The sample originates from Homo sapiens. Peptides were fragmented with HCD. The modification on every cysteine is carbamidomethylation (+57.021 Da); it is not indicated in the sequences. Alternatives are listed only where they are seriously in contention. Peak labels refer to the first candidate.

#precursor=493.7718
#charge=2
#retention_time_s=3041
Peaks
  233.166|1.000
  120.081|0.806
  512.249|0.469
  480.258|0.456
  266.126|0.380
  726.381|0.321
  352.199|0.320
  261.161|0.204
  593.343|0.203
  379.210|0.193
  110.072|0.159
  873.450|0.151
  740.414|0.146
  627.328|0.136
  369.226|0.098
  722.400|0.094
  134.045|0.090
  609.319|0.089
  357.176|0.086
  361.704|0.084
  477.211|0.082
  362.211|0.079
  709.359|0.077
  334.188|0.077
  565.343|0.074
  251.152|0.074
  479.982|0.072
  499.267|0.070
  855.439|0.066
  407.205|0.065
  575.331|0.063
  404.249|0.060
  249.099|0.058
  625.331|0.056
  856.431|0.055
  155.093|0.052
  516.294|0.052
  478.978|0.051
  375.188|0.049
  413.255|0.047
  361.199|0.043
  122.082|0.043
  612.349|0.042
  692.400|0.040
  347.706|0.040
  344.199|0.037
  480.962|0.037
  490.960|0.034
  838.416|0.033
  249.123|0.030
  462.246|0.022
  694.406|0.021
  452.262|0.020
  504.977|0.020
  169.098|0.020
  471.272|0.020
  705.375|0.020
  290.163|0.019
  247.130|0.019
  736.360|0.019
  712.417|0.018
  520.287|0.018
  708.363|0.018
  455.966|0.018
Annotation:
ion	m/z
y1	134.05
y2	247.13
y3	375.19
y4	512.25
y5	625.33
y6	726.38
y7	873.45
b2	261.16
b3	362.21
b5	612.35
b6	740.41
y3-18	357.18
y6-17	709.36
y7-18	855.44
y7-17	856.43
b3-18	344.20
b6-18	722.40
b6-18^2	361.70
a2	233.17
a6	712.42
int. FT	249.12
int. IH	251.15
int. HQ	266.13
int. TIH-18	334.19
int. TIH	352.20
int. IHQ	379.21
int. TIHQ	480.26
int. FTIH	499.27
H immonium	110.07
F immonium	120.08
Candidate peptides:
- LFTIHQID (confidence 0.99)
Modifications: none
Chemical formula: C46H71N11O13
Theoretical neutral mass: 985.5233 Da
Source protein: E3 ubiquitin-protein ligase SMURF2 (SMURF2, Q9HAU4)
Protein positions: 697-704
Organism: Homo sapiens